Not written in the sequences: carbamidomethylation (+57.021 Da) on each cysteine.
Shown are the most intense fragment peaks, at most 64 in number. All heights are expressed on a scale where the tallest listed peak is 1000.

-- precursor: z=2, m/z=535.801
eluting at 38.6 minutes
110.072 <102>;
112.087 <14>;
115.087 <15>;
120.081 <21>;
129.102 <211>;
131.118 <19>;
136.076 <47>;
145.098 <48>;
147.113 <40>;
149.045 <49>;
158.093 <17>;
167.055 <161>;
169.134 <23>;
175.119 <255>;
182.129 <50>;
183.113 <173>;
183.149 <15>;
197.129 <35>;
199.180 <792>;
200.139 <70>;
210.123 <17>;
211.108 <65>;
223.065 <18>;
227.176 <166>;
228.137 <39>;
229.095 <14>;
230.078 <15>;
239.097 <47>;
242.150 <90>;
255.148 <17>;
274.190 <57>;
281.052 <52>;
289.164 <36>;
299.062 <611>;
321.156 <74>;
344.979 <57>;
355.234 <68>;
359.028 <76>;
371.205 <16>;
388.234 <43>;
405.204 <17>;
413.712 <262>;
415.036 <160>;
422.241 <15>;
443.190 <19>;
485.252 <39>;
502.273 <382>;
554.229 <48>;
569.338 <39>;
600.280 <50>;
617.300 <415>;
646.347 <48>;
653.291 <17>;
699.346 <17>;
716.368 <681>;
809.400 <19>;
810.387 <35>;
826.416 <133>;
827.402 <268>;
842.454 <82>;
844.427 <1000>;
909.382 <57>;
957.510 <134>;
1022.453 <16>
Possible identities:
  IIQVDNNVR (confident, 99%)
Explained intensity: 63%
Bond coverage: 8 of 8
Protein match: Translocon Sec61/SecY plug domain-containing protein (LOC101245021, A0A3Q7FPI2)
Neutral mass: 1069.587 Da
Peak assignments: 112.087 imm R-NH3, 158.093 y1-NH3, 175.119 y1, 199.180 a2, 227.176 b2, 229.095 internal NN, 230.078 internal DN, 242.150 internal IQ, 274.190 y2, 355.234 b3, 371.205 y3-NH3, 388.234 y3, 413.712 y7-H2O++, 443.190 internal VDNN, 502.273 y4, 617.300 y5, 699.346 y6-NH3, 716.368 y6, 826.416 y7-H2O, 827.402 y7-NH3, 844.427 y7, 957.510 y8

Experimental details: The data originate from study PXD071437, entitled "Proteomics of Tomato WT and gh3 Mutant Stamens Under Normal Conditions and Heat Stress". This sample is of Solanum lycopersicum origin. The sample: strain: Micro-Tom; material: stamens from 10 mm floral buds. Enzyme: trypsin. Measurements were performed with Q Exactive as the instrument.